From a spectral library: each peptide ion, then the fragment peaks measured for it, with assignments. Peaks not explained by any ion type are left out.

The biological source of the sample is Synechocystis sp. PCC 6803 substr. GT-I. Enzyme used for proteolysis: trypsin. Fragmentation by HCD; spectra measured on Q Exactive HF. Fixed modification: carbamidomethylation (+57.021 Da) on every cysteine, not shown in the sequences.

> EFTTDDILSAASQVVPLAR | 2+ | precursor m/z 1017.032
456.29 100% (y4)
1098.63 76% (y11)
1211.71 70% (y12)
940.56 39% (y9)
1011.60 33% (y10)
869.52 32% (y8)
555.36 23% (y5)
691.26 14% (b6-H2O)
175.12 12% (y1)
433.16 12% (internal TTDD)
804.34 12% (b7-H2O)
822.35 10% (b7)
709.27 10% (b6)
360.16 10% (b3-H2O)
654.43 10% (y6)
1324.79 10% (y13)
1439.82 9% (y14)
1555.86 9% (y15 isotope)
782.49 8% (y7)
1554.85 7% (y15)
1655.90 6% (y16)
Certainty: near certain, 99%

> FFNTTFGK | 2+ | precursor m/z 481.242
120.08 100% (F immonium)
267.15 37% (a2)
667.34 23% (y6)
351.20 11% (y3)
204.13 8% (y2)
814.41 8% (y7)
650.32 6% (y6-NH3)
452.25 5% (y4)
553.30 5% (y5)
147.11 4% (y1)
295.14 4% (b2)
216.10 3% (internal NT)
129.10 2% (y1-H2O)
649.33 2% (y6-H2O)
84.08 2% (K-NH3 immonium)
186.12 1% (y2-H2O)
Certainty: near certain, 99%

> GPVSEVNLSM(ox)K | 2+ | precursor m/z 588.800
155.08 100% (b2)
127.09 50% (a2)
923.45 43% (y8)
859.45 32% (y8-CH4SO)
707.37 18% (y6)
254.15 16% (b3)
226.16 14% (a3)
608.31 13% (y5)
381.18 13% (y3)
147.11 12% (y1)
129.10 11% (y1-H2O)
836.42 10% (y7)
1022.52 9% (y9)
294.15 9% (y2)
86.10 8% (L/I immonium)
643.38 8% (y6-CH4SO)
958.52 8% (y9-CH4SO)
772.42 8% (y7-CH4SO)
84.08 6% (K-NH3 immonium)
544.31 6% (y5-CH4SO)
317.18 6% (y3-CH4SO)
560.29 5% (y10^2)
173.13 3% (internal LS-CO)
341.18 3% (b4)
84.05 3% (E-H2O immonium)
313.19 3% (a4)
201.12 2% (internal LS)
Certainty: near certain, 99%